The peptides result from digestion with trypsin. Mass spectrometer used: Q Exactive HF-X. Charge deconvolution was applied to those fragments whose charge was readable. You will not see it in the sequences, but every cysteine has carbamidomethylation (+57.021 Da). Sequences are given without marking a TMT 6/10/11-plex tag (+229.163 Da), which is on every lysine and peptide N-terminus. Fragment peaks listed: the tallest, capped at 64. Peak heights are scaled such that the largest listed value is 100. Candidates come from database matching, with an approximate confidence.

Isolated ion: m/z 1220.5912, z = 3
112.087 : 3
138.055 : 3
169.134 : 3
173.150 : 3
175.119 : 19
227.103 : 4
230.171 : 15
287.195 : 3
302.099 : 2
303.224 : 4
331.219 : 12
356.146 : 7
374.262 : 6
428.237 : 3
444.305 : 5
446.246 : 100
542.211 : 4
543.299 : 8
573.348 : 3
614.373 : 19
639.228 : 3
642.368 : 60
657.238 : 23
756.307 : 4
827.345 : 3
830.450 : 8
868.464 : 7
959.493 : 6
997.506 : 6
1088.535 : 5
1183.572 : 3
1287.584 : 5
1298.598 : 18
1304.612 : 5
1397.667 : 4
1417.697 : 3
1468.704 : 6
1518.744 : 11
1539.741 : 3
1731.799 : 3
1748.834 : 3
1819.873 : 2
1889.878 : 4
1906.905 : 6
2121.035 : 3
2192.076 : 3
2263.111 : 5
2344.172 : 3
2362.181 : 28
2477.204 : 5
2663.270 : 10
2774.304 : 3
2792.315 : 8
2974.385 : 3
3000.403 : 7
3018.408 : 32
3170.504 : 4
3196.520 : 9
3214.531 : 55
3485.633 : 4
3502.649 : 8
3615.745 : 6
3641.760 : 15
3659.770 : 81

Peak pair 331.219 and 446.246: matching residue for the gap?
Between the peaks lies a gap of 115.027, matching aspartate (D), for which the residue mass is 115.027.

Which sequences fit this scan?
TDPVPEEGEDVAATISATETLSEEEQEELRR
Conf.: secure

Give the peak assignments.
175.119 -> y1, 444.305 -> y3, 573.348 -> y4, 830.450 -> y6, 959.493 -> y7, 1088.535 -> y8, 1304.612 -> y10, 1417.697 -> y11, 1518.744 -> y12, 1748.834 -> y14, 1819.873 -> y15, 1906.905 -> y16, 2121.035 -> y18, 2192.076 -> y19, 2263.111 -> y20, 2362.181 -> y21, 2477.204 -> y22, 2663.270 -> y24, 2792.315 -> y25, 3018.408 -> y27, 3214.531 -> y29, 331.219 -> b1, 446.246 -> b2, 543.299 -> b3, 642.368 -> b4, 868.464 -> b6, 997.506 -> b7, 1183.572 -> b9, 1298.598 -> b10, 1397.667 -> b11, 1468.704 -> b12, 1539.741 -> b13, 3485.633 -> b30, 1287.584 -> y10-NH3, 1731.799 -> y14-NH3, 1889.878 -> y16-NH3, 2344.172 -> y21-H2O, 2774.304 -> y25-H2O, 3000.403 -> y27-H2O, 3196.520 -> y29-H2O, 428.237 -> b2-H2O, 303.224 -> a1, 614.373 -> a4, 3659.770 -> prec, 227.103 -> int(PE), 302.099 -> int(GED), 356.146 -> int(PEE), 542.211 -> int(PEEGE), 657.238 -> int(PEEGED), 112.087 -> immonium R-NH3, 230.171 -> intact tag

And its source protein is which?
Tumor protein D52 (TPD52, P55327), residues 51 to 81.

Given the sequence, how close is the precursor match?
theoretical_mz=1220.5918; error=-0.5 ppm.

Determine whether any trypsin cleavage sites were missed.
Cleavage was missed after R30, for a total of 1.

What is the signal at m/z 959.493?
m/z 959.493 corresponds to y7, i.e. the last 7 residues (EQEELRR), charge 1+.